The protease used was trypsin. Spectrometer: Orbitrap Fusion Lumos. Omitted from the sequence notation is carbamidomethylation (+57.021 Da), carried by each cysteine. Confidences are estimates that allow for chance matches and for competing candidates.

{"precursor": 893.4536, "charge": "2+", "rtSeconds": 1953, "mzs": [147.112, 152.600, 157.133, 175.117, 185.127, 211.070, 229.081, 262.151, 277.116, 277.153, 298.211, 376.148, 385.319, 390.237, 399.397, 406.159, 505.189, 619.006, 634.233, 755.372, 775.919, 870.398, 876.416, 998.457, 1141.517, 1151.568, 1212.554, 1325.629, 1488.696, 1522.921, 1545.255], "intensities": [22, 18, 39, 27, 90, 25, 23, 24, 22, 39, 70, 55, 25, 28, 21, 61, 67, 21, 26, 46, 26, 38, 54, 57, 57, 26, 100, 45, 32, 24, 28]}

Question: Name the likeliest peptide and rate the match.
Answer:
1. ALLYLAE(+14.02)QDENHISR (confidence 0.90)

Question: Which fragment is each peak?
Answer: 157.133: a2 | 175.117: y1 | 185.127: b2 | 262.151: y2 | 277.153: int(LY) | 298.211: b3 | 390.237: int(LLY) | 755.372: y6 | 870.398: y7 | 998.457: y8 | 1141.517: y9 | 1212.554: y10 | 1325.629: y11 | 1488.696: y12

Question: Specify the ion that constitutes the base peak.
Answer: Assignment for m/z 1212.554: y10, i.e. the last 10 residues (AEQDENHISR), charge 1+.

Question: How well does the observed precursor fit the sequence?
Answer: Calculated m/z: 893.4601; error: -7.3 ppm.

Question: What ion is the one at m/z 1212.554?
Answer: The identity of the m/z 1212.554 peak is y10: the last 10 residues (AEQDENHISR), charge 1+.